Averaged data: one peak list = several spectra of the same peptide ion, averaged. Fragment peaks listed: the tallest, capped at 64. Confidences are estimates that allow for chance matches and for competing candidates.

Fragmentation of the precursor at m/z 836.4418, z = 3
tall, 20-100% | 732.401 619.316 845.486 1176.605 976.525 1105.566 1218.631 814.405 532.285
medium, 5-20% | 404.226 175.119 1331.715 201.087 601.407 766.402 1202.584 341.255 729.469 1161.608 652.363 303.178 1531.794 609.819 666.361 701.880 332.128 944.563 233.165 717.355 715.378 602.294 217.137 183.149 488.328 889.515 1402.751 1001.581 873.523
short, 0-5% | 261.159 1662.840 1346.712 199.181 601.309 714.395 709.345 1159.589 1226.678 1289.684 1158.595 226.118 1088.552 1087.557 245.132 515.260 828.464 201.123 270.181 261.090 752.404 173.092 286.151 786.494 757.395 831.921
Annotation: 175.119 = y1 | 303.178 = y2 | 404.226 = y3 | 532.285 = y4 | 619.316 = y5 | 732.401 = y6 | 845.486 = y7 | 976.525 = y8 | 1105.566 = y9 | 1176.605 = y10 | 1289.684 = y11 | 1346.712 = y12 | 341.255 = b3 | 488.328 = b4 | 601.407 = b5 | 729.469 = b7 | 786.494 = b8 | 873.523 = b9 | 944.563 = b10 | 1001.581 = b11 | 1161.608 = b12 | 1218.631 = b13 | 609.819 = b13²⁺ | 1331.715 = b14 | 666.361 = b14²⁺ | 1402.751 = b15 | 701.880 = b15²⁺ | 1531.794 = b16 | 766.402 = b16²⁺ | 1662.840 = b17 | 831.921 = b17²⁺ | 286.151 = y2-NH3 | 515.260 = y4-NH3 | 601.309 = y5-H2O | 602.294 = y5-NH3 | 714.395 = y6-H2O | 715.378 = y6-NH3 | 828.464 = y7-NH3 | 1087.557 = y9-H2O | 1088.552 = y9-NH3 | 1158.595 = y10-H2O | 1159.589 = y10-NH3 | 757.395 = b16-H2O²⁺ | 173.092 = AE-CO internal | 201.087 = AE internal | 201.123 = IS internal | 217.137 = MI-CO internal | 233.165 = FL-CO internal | 245.132 = MI internal | 261.090 = EM internal | 261.159 = FL internal | 332.128 = AEM internal
Rank 1: KIVFLGAGSAGC[Carbamidomethyl]GIAEMIISQTQR
ID confidence: 0.99
Chemical formula: C108H183N31O33S2; Backbone bonds with an ion: 20 of 23; Order not shown by the fragments: K1-V3, G6-A7

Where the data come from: The analysed material came from Escherichia coli. The technique used to fragment the peptides was HCD.